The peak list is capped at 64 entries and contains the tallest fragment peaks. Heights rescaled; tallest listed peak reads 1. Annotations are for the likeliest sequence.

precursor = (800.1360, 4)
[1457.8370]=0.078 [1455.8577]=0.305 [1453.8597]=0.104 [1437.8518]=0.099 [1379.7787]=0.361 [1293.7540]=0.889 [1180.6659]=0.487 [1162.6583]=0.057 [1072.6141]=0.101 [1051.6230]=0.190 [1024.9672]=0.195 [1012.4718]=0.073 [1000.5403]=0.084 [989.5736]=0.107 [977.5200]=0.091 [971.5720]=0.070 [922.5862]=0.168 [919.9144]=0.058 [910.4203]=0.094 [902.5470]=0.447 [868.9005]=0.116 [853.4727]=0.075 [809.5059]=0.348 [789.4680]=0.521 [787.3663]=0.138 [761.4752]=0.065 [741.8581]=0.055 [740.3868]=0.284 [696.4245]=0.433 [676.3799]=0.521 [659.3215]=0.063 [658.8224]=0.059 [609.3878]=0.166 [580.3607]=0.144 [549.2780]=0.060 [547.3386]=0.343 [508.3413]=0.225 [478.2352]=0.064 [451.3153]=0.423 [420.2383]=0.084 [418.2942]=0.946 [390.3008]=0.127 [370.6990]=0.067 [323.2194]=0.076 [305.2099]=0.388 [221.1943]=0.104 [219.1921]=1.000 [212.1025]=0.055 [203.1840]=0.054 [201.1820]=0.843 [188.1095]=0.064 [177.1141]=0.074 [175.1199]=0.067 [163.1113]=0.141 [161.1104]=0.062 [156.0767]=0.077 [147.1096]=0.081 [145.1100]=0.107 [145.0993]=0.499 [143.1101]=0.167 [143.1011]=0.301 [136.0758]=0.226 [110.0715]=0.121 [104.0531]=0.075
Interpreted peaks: 451.3153 -> y1 +K(+304.21); 580.3607 -> y2 +E; 740.3868 -> y3 +C(+57.02); 370.6990 -> y3++; 853.4727 -> y4 +I; 1000.5403 -> y5 +F; 420.2383 -> b1 +(+304.21)-D; 549.2780 -> b2 +E; 977.5200 -> b6; 658.8224 -> b9++ +HDS; 787.3663 -> b11++ +PC(+57.02); 868.9005 -> b12++ +Y; 910.4203 -> b13-H2O++; 1024.9672 -> b15-H2O++; 104.0531 -> imm. M; 110.0715 -> imm. H; 136.0758 -> imm. Y; 305.2099 -> intact tag; 659.3215 -> b9++ isotope
Candidate peptides:
  (+304.21)-DEFPALHDSPC(+57.02)YTQTMFIC(+57.02)EK(+304.21) (prob. 99%)
Monoisotopic mass: 3196.5129 Da
Precursor mass error: +0.6 ppm
Share of listed intensity explained: 20%
Bond coverage: 11 of 20
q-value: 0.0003
Organism: Penaeus vannamei
Measured neutral mass: 3196.515 Da
Looks chimeric with: (+304.21)-IEEIISTGK(+304.21) [z=2] - 508.3413 -> y2; 547.3386 -> b2; 609.3878 -> y3; 676.3799 -> b3; 789.4680 -> b4; 809.5059 -> y5; 902.5470 -> b5; 922.5862 -> y6; 989.5736 -> b6; 1051.6230 -> y7; 1180.6659 -> y8

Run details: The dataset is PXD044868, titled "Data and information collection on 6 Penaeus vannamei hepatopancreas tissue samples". Organism: Penaeus vannamei. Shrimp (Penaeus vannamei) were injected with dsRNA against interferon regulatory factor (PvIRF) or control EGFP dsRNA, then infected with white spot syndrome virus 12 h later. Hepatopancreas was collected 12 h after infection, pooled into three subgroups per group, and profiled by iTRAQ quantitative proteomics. Experimental condition: material: hepatopancreas; treatment: white spot syndrome virus infection; time: 12 h post infection. Proteolytic enzyme: trypsin. Data were collected on Q Exactive HF.